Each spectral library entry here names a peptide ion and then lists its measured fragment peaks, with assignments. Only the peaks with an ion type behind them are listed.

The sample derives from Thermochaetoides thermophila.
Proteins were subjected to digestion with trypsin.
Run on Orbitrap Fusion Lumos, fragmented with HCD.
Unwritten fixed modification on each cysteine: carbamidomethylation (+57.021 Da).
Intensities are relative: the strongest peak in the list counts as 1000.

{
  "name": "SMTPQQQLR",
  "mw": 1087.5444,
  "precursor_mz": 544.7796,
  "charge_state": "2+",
  "ions": [[870.479, 276, "y7"], [769.431, 1000, "y6"], [752.407, 30, "y6-NH3"], [672.379, 145, "y5"], [655.353, 30, "y5-NH3"], [595.321, 16, "internal PQQQL"], [535.774, 42, "precursor-H2O(2+)"], [435.743, 232, "y7(2+)"], [426.738, 148, "y7-H2O(2+)"], [416.262, 47, "y3"], [385.220, 608, "y6(2+)"], [376.707, 68, "y6-NH3(2+)"], [336.693, 21, "y5(2+)"], [320.128, 112, "b3"], [302.117, 17, "b3-H2O"], [288.203, 39, "y2"], [233.096, 21, "internal MT"], [226.119, 55, "internal PQ"], [219.080, 302, "b2"], [199.108, 17, "internal TP"], [191.085, 280, "a2"]]
}
Match probability: 99%

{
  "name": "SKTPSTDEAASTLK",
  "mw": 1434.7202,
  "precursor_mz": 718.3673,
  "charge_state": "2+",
  "ions": [[1220.598, 336, "y12"], [1202.587, 105, "y12-H2O"], [1119.549, 1000, "y11"], [1022.497, 125, "y10"], [935.461, 78, "y9"], [834.421, 105, "y8"], [700.313, 67, "b7-NH3"], [645.318, 75, "b13(2+)"], [610.802, 157, "y12(2+)"], [590.353, 65, "y6"], [560.279, 217, "y11(2+)"], [317.181, 228, "b3"], [299.170, 67, "b3-H2O"], [216.133, 473, "b2"], [198.123, 84, "b2-H2O"]]
}
Match probability: 99%

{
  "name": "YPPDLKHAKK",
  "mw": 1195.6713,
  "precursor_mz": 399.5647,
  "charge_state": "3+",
  "ions": [[936.560, 205, "y8"], [839.509, 239, "y7"], [724.482, 227, "y6"], [662.362, 227, "internal PDLKHA"], [517.311, 480, "y9(2+)"], [483.304, 374, "y4"], [468.784, 1000, "y8(2+)"], [459.779, 250, "y8-H2O(2+)"], [346.244, 225, "y3"], [345.543, 320, "y9(3+) iso1"], [345.209, 256, "y9(3+)"], [326.170, 145, "internal PDL"], [310.140, 243, "internal PPD"], [261.124, 135, "b2"], [233.128, 453, "a2"]]
}
Match probability: 99%

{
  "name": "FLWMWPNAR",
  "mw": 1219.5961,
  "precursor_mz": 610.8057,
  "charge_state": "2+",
  "ions": [[960.451, 1000, "y7"], [774.372, 796, "y6"], [643.331, 772, "y5"], [578.282, 65, "b4"], [457.252, 697, "y4"], [447.240, 198, "b3"], [440.226, 115, "y4-NH3"], [318.127, 96, "internal WM"], [300.170, 68, "internal LW"], [290.132, 224, "internal WM-CO"], [261.159, 211, "b2"], [233.165, 511, "a2"]]
}
Match probability: 99%

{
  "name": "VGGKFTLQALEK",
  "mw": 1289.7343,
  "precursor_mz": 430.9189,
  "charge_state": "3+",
  "ions": [[949.534, 1000, "y8"], [932.515, 165, "y8-NH3"], [931.524, 167, "y8-H2O"], [802.467, 899, "y7"], [785.437, 162, "y7-NH3"], [703.414, 192, "b7"], [701.418, 322, "y6"], [596.339, 383, "y11(2+)"], [590.329, 205, "b6"], [588.334, 438, "y5"], [587.832, 179, "y11-NH3(2+)"], [571.308, 453, "y5-NH3"], [460.276, 753, "y4"], [390.213, 450, "internal GGKF"], [389.239, 304, "y3"], [313.186, 194, "internal LQA"], [276.155, 459, "y2"], [258.145, 502, "y2-H2O"], [243.145, 291, "internal GGK"], [186.123, 354, "a3"], [185.128, 157, "internal AL"]]
}
Match probability: 99%